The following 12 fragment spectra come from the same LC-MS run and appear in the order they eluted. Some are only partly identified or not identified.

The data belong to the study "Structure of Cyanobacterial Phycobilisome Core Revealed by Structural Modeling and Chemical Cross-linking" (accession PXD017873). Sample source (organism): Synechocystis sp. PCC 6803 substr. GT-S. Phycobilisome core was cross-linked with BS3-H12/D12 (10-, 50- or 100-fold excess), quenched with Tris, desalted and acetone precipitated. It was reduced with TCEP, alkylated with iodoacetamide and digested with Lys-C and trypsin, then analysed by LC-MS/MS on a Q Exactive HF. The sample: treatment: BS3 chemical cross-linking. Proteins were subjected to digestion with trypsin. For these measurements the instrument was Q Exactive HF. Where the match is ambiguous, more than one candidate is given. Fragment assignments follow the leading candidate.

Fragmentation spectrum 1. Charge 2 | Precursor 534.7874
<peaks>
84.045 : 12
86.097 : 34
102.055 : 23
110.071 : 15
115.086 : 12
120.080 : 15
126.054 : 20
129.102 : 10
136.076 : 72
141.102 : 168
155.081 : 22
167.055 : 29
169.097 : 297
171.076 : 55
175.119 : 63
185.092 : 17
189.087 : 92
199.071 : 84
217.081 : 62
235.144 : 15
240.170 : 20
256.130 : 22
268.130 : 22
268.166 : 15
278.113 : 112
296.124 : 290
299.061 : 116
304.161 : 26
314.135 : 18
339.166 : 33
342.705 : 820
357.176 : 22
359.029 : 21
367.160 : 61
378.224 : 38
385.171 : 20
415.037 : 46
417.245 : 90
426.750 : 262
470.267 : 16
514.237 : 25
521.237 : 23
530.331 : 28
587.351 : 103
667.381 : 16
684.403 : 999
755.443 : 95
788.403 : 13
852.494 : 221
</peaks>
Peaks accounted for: Imm-E-H2O = 84.045, Imm-L/I = 86.097, a1 = 102.055, internal PA-CO = 141.102, internal PG = 155.081, internal PA = 169.097, y1 = 175.119, internal SP = 185.092, a2 = 189.087, b2-H2O = 199.071, b2 = 217.081, internal SPA = 256.130, internal PGI = 268.166, b3-H2O = 296.124, y2 = 304.161, b3 = 314.135, y6++ = 342.705, a4 = 357.176, b4-H2O = 367.160, y7++ = 378.224, b4 = 385.171, y3 = 417.245, y8++ = 426.750, y9++ = 470.267, b6-H2O = 521.237, y4 = 530.331, y5 = 587.351, y6-NH3 = 667.381, y6 = 684.403, y7 = 755.443, y8 = 852.494
What it could be:
#1 ESPAPGIIER - 0.99
Mass error: -0.8 ppm | Bond coverage: 9 of 9 | Order taken from the database: none

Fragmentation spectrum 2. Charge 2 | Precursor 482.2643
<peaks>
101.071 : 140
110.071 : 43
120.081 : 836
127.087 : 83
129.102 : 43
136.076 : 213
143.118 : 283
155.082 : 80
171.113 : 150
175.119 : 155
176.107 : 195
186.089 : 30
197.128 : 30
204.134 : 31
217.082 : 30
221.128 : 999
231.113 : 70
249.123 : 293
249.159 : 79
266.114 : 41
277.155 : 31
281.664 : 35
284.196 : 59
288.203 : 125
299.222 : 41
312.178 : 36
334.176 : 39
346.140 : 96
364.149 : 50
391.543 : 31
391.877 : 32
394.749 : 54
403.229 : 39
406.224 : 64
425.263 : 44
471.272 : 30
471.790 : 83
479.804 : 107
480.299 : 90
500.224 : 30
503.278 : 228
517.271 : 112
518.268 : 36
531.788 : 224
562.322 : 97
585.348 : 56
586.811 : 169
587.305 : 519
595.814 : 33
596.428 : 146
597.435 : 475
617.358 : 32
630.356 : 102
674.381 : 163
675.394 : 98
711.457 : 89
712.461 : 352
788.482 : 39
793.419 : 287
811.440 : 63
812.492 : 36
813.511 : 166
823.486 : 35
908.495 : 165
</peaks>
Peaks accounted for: Imm-Y = 136.076, a2 = 143.118, b2 = 171.113, y1 = 175.119, y2 = 288.203, b3 = 334.176, y3 = 403.229, y4 = 517.271, y5 = 630.356, y6 = 793.419
What it could be:
#1 AVYLNDIR - 0.90
Mass error: -4.6 ppm | Bond coverage: 6 of 7 | Order taken from the database: A1-V2

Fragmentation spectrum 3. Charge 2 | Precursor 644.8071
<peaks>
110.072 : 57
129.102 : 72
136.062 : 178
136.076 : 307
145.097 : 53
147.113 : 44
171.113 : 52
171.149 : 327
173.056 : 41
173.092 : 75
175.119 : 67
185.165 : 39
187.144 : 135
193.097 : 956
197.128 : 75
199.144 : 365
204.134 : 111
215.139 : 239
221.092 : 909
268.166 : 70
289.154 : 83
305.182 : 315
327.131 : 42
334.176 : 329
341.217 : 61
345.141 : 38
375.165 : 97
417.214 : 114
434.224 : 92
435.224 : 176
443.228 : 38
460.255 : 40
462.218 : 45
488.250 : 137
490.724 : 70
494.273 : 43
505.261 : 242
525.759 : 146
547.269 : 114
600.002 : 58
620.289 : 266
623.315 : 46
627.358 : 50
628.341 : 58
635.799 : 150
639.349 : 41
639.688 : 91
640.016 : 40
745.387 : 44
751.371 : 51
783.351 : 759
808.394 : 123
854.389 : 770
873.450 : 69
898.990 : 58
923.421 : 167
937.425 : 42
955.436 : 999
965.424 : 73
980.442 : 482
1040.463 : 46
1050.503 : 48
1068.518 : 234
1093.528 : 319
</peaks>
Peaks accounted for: -
What it could be: no peptide assigned

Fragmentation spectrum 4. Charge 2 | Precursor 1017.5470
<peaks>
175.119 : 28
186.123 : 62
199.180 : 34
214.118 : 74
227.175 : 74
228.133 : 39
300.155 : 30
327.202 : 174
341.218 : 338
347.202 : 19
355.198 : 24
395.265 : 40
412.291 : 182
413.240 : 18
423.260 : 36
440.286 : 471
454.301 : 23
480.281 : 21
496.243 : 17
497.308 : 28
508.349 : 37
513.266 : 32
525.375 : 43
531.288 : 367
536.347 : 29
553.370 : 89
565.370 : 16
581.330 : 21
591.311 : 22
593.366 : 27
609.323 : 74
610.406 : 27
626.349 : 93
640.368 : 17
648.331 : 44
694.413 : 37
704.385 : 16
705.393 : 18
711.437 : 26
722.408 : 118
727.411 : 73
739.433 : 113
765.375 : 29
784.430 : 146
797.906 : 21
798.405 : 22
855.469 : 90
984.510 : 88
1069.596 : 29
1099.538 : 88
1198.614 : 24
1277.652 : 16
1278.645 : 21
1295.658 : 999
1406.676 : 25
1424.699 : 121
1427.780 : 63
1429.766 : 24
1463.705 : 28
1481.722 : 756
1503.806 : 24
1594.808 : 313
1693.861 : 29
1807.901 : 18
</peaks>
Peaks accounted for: -
What it could be: no confident match

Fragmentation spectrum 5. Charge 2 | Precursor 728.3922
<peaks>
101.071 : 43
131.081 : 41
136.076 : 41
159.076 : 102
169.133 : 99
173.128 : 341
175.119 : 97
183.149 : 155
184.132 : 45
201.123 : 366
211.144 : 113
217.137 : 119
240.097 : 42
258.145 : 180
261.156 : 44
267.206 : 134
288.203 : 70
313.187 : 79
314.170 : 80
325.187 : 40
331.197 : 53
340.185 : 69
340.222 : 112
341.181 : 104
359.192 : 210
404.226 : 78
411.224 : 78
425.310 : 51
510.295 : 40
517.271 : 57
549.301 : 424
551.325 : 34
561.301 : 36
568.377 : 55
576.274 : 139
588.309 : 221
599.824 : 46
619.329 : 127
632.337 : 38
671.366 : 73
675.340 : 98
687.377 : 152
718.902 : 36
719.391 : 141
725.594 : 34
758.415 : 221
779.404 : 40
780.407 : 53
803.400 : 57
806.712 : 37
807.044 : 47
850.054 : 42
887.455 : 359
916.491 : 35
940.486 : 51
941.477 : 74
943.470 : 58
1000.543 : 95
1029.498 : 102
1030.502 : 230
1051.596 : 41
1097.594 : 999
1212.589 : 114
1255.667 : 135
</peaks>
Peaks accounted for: Imm-Q = 101.071, internal GT-CO = 131.081, internal GT = 159.076, a2 = 173.128, y1 = 175.119, internal PI-CO = 183.149, b2 = 201.123, internal PI = 211.144, b3 = 258.145, internal IEA = 314.170, a4 = 331.197, internal PIE = 340.185, b4-H2O = 341.181, b4 = 359.192, internal PIEA = 411.224, internal PIEAV = 510.295, y4 = 517.271, y10++ = 549.301, y5 = 588.309, y11++ = 599.824, y12-H2O++ = 619.329, y6 = 687.377, parent-H2O++ = 719.391, y7 = 758.415, y8 = 887.455, y9 = 1000.543, y10 = 1097.594, y12 = 1255.667
What it could be:
#1 SLGTPIEAVAQS[Formyl]VR - 0.85
Mass error: -2.1 ppm | Bond coverage: 10 of 13 | Order taken from the database: S1-L2, Q11-V13

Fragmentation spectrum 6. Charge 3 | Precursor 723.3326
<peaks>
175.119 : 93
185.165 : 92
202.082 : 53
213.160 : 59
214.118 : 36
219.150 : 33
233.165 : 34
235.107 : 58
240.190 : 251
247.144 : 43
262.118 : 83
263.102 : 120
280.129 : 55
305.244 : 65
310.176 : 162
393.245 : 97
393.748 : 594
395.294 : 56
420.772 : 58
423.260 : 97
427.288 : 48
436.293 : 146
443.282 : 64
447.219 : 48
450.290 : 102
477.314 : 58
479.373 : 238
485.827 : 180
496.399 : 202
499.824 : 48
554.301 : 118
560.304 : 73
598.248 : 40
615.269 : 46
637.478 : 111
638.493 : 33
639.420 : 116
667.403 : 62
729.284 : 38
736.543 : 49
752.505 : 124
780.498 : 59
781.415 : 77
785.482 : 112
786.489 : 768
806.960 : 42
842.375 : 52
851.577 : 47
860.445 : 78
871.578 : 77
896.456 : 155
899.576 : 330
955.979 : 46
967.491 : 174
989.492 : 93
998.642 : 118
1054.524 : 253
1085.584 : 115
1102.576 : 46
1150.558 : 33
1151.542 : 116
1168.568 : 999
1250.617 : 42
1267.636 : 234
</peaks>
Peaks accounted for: y4 = 447.219, y5 = 560.304, y8 = 860.445, y9 = 989.492, y10 = 1102.576
What it could be:
#1 EGNDLYNEMIESNVINADK - 0.70

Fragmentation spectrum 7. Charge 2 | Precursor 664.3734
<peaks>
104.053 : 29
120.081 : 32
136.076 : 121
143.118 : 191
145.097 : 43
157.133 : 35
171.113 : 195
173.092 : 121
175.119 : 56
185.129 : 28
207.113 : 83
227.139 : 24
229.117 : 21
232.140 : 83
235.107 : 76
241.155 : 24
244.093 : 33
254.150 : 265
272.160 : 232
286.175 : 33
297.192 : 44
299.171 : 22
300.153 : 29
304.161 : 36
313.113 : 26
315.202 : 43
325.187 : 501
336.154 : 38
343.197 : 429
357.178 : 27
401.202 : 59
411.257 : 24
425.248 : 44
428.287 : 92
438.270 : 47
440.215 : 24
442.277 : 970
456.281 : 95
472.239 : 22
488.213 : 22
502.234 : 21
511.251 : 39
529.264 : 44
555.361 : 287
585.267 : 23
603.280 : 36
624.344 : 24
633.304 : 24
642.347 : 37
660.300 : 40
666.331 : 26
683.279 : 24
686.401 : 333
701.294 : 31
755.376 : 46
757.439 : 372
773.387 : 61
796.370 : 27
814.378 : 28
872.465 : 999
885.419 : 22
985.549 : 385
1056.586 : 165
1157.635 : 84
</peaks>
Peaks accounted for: Imm-M = 104.053, a2 = 143.118, internal TA-CO = 145.097, internal AI-CO = 157.133, b2 = 171.113, internal TA = 173.092, y1 = 175.119, internal AI = 185.129, internal ID = 229.117, y2 = 232.140, b3-H2O = 254.150, b3 = 272.160, internal ITA = 286.175, internal AID = 300.153, a4 = 315.202, b4-H2O = 325.187, b4 = 343.197, internal TAID = 401.202, y4-NH3 = 425.248, a5 = 428.287, b5-H2O = 438.270, y4 = 442.277, b5 = 456.281, y5 = 555.361, b7 = 642.347, y6 = 686.401, b8-H2O = 755.376, y7 = 757.439, b8 = 773.387, y8 = 872.465, y9 = 985.549, y10 = 1056.586, y11 = 1157.635
What it could be:
#1 GITAIDAMIPIGR - 0.99
Mass error: -0.5 ppm | Bond coverage: 10 of 12 | Order taken from the database: G1-I2, P10-I11

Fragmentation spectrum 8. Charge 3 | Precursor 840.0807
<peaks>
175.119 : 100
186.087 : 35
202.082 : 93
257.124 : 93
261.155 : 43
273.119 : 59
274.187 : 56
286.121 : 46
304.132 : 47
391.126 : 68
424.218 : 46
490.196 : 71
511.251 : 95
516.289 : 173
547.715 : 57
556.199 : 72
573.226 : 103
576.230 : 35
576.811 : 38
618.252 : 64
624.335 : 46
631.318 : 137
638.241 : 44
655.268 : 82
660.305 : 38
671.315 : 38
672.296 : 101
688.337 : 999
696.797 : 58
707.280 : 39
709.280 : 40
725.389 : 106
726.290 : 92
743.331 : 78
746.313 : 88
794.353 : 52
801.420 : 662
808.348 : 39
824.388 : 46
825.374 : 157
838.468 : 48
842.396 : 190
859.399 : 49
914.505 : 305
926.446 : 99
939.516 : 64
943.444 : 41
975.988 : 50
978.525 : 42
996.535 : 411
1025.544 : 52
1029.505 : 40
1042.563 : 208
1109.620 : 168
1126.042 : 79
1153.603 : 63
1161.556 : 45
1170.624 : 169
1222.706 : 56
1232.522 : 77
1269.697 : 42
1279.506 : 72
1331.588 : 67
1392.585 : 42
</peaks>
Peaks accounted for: y2 = 261.155, b3-H2O = 286.121, b3 = 304.132, y3 = 424.218, y4 = 511.251, y5 = 624.335, y6 = 725.389, b8-CH4SO = 746.313, y7 = 838.468, y8 = 939.516, y9-H2O = 978.525, y9 = 996.535, y10 = 1109.620, y11 = 1222.706
What it could be:
#1 MTAM[Oxidation]SNASDNAGQLIGTLTLSYNK via the M+1 peak - 0.70
#2 MTAM[Oxidation]SN[Deamidated]ASDNAGQLIGTLTLSYNK - 0.10
#3 MTAM[Oxidation]SNASDN[Deamidated]AGQLIGTLTLSYNK - 0.10
The 1 Da shift has two readings: isotope or deamidation.

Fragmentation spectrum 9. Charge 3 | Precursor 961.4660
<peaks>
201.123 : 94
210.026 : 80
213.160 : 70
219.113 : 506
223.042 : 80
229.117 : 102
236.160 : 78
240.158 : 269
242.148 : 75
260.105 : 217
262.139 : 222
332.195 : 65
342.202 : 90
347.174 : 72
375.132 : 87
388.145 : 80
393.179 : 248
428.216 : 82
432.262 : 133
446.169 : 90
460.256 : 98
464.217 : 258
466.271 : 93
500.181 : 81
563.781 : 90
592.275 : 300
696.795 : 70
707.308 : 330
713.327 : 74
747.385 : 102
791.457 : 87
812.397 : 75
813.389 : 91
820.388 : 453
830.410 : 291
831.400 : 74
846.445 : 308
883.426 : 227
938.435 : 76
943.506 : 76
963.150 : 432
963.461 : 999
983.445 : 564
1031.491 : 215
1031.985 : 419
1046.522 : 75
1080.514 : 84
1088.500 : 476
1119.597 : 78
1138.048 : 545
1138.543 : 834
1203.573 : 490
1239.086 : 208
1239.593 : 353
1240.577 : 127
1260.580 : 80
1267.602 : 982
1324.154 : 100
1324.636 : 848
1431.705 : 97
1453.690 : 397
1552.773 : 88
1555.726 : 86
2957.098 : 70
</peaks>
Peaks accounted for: b2 = 219.113, b3 = 332.195, a5 = 432.262, b5 = 460.256, y6 = 791.457, b8 = 820.388, y17++ = 1031.491, y17++ 13C = 1031.985, y18++ = 1088.500, y19++ = 1138.048, y19++ 13C = 1138.543, y10 = 1239.593
What it could be:
#1 AFIGAM[Oxidation]VNGMEYLQTFGEDTVPYRR via the M+1 peak - 0.90
Bond coverage: 8 of 24 | Order taken from the database: A1-F2, G4-A5, G9-T15, F16-D19, T20-R25

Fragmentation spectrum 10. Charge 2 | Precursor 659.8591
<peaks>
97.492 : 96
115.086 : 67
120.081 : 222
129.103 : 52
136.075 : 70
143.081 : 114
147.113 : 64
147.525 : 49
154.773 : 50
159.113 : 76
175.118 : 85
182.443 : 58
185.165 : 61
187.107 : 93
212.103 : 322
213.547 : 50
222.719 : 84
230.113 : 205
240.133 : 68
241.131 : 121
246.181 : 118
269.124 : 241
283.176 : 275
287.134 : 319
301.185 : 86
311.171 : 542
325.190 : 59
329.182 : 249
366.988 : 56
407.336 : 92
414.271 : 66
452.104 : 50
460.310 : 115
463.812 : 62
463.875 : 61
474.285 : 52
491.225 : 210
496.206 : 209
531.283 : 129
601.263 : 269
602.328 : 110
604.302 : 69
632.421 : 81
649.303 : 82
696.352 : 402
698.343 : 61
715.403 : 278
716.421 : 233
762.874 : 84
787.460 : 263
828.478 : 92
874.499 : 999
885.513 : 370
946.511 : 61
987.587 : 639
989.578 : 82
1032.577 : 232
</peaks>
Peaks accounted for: Imm-F = 120.081, y1 = 175.118, b3-H2O = 269.124, b3 = 287.134, b5 = 491.225, y4 = 531.283, y5 = 602.328, b6 = 604.302, y6 = 715.403, y7 = 828.478, y8 = 885.513, y9 = 1032.577
What it could be:
#1 [Carbamyl]-GSVFGLLAEINR - 0.75

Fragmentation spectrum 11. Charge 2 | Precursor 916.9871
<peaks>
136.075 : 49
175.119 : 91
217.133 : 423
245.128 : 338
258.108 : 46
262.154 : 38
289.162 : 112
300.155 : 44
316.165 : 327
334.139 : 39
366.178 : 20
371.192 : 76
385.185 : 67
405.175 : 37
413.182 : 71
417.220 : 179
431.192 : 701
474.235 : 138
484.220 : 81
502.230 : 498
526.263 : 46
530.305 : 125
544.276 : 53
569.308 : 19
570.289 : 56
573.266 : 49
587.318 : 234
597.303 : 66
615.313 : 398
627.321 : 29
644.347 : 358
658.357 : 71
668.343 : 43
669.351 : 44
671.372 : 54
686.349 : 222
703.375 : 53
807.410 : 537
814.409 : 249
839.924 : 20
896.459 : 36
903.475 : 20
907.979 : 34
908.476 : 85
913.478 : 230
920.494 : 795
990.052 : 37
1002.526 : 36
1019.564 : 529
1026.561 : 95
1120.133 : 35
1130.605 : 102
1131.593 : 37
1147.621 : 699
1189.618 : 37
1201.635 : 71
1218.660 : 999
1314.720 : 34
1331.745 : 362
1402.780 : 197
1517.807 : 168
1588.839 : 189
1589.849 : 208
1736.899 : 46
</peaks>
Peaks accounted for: Imm-Y = 136.075, y1 = 175.119, a2 = 217.133, b2 = 245.128, internal ADA = 258.108, y2 = 289.162, internal DAL = 300.155, b3 = 316.165, internal FAD = 334.139, internal ADAL = 371.192, internal FADA = 405.175, b4-H2O = 413.182, y3 = 417.220, b4 = 431.192, a5 = 474.235, b5-H2O = 484.220, b5 = 502.230, y4 = 530.305, a6 = 587.318, b6-H2O = 597.303, b6 = 615.313, y5-NH3 = 627.321, y5 = 644.347, a7 = 658.357, b7-H2O = 668.343, b7 = 686.349, y6 = 807.410, b8 = 814.409, y7-NH3 = 903.475, parent-H2O++ = 907.979, parent-NH3++ = 908.476, b9 = 913.478, y7 = 920.494, y8 = 1019.564, b10 = 1026.561, y9-NH3 = 1130.605, y9 = 1147.621, b11 = 1189.618, y10-NH3 = 1201.635, y10 = 1218.660, y11-NH3 = 1314.720, y11 = 1331.745, y12 = 1402.780, y13 = 1517.807, y14 = 1588.839, y14 13C = 1589.849
What it could be:
#1 PFADALAQVLYNLQNR - 0.99
Mass error: +0.9 ppm | Bond coverage: 14 of 15 | Order taken from the database: P1-F2

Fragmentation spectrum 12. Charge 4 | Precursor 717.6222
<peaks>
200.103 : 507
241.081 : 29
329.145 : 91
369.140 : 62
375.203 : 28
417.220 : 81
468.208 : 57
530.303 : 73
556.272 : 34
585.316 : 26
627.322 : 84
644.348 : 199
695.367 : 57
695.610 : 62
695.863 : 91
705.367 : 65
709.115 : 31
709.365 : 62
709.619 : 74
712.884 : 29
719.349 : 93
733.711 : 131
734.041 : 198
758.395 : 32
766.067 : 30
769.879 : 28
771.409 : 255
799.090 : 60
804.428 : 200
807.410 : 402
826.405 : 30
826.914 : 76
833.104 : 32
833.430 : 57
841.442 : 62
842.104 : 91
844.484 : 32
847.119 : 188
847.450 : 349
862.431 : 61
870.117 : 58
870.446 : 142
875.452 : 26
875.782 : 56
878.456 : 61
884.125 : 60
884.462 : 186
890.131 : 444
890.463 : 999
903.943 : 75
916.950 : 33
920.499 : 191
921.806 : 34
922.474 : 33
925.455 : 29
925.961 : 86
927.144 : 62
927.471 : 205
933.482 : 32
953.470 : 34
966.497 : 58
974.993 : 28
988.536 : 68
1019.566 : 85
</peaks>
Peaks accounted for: -
What it could be: no reliable match